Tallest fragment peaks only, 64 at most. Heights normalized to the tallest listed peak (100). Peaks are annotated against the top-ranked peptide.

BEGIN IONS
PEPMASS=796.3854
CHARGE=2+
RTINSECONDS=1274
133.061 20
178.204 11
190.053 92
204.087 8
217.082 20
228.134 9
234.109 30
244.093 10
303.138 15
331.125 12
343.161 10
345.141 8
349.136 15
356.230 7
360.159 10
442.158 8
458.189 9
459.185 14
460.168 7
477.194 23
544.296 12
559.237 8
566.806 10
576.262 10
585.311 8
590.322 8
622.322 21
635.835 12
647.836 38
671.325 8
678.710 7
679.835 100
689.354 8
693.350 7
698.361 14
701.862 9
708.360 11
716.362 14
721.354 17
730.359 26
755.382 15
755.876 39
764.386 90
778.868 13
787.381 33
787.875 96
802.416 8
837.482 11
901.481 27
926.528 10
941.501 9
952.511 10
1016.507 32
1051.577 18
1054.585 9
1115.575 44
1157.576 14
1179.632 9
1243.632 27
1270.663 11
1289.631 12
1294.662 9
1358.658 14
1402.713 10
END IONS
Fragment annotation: y1 +N 133.061 | y2 +T 234.109 | y3 +D 349.136 | y4 +Q 477.194 | y5 +V 576.262 | y12 1289.631 | y13 +L 1402.713 | y13²⁺ 701.862 | b1 +[Acetyl]-M[Oxidation] 190.053 | b2 +L 303.138 | b3 +G 360.159 | b7 802.416 | b8 +V 901.481 | b9 +D 1016.507 | b10 +V 1115.575 | b11 +Q 1243.632 | b11²⁺ 622.322 | b12 +D 1358.658 | b12²⁺ 679.835 | b13²⁺ +T 730.359 | y2-NH3 217.082 | y3-H2O 331.125 | y4-H2O 459.185 | y4-NH3 460.168 | y5-NH3 559.237 | y10-H2O 1157.576 | y13-NH3²⁺ 693.350 | b8-CH4SO 837.482 | b9-CH4SO 952.511 | b10-CH4SO 1051.577 | b11-CH4SO 1179.632 | b12-CH4SO 1294.662 | b12-NH3²⁺ 671.325 | b13-H2O²⁺ 721.354 | parent-CH4SO²⁺ 764.386 | parent-H2O²⁺ 787.381 | parent-NH3²⁺ 787.875 | internal-VQ 228.134 | internal-QD 244.093 | internal-DVQ 343.161 | internal-QDT 345.141 | internal-LGGK 356.230 | internal-DVQD 458.189
Putative IDs: {"[Acetyl]-M[Oxidation]LGGKKEVDVQDTN": "high"}
Mass error: +0.2 ppm | Residues whose order the peaks leave open: G4-E7

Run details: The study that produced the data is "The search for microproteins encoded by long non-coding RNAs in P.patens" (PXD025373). The biological material was derived from Physcomitrium patens. Sample preparation did not include digestion with a protease. Fragmentation: HCD; instrument: Q Exactive HF.